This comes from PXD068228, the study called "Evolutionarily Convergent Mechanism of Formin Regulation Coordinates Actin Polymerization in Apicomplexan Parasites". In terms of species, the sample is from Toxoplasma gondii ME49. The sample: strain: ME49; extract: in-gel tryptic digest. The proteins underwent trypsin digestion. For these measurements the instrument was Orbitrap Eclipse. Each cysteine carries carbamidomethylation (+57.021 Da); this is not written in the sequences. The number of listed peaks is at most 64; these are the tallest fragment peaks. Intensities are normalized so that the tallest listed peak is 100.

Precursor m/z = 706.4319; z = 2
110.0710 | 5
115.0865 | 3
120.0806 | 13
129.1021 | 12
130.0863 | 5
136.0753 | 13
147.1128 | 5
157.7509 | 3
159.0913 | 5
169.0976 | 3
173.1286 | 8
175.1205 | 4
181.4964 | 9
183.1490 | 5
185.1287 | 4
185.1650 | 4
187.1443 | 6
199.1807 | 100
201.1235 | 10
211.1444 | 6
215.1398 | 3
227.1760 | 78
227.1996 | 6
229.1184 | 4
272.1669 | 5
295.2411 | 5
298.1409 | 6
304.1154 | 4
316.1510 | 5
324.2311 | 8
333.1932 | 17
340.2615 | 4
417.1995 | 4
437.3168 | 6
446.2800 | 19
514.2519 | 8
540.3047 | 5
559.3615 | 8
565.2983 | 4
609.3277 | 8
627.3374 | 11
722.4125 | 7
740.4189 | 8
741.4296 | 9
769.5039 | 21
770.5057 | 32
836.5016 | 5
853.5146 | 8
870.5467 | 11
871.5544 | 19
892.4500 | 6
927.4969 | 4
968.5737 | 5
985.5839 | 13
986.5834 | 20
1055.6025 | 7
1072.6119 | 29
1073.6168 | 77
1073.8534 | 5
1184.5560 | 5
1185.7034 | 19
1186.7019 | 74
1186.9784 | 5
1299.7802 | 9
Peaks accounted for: 147.1128 (y1 +K), 333.1932 (y2 +W), 446.2800 (y3 +L), 559.3615 (y4 +I), 769.5039 (y6 +PL), 870.5467 (y7 +T), 985.5839 (y8 +D), 1072.6119 (y9 +S), 1185.7034 (y10 +L), 227.1760 (b2 +LL), 340.2615 (b3 +L), 740.4189 (b7), 853.5146 (b8 +L), 129.1021 (y1-H2O), 130.0863 (y1-NH3), 1055.6025 (y9-NH3), 722.4125 (b7-H2O), 199.1807 (a2), 173.1286 (internal-LS-CO), 183.1490 (internal-PL-CO), 201.1235 (internal-LS), 211.1444 (internal-PL), 298.1409 (internal-LSD-H2O), 304.1154 (internal-SDT), 316.1510 (internal-LSD), 324.2311 (internal-PLI), 417.1995 (internal-LSDT), 437.3168 (internal-PLIL), 159.0913 (immonium W)
ID: LLLSDTPLILWK 0.99
Modifications: none | Chemical formula: C69H114N14O17 | Theoretical neutral mass: 1410.8486 Da | Matched intensity: 52% | From protein: Bacterial alpha-2-macroglobulin MG10 domain-containing protein (TGME49_215910, A0A125YHY7)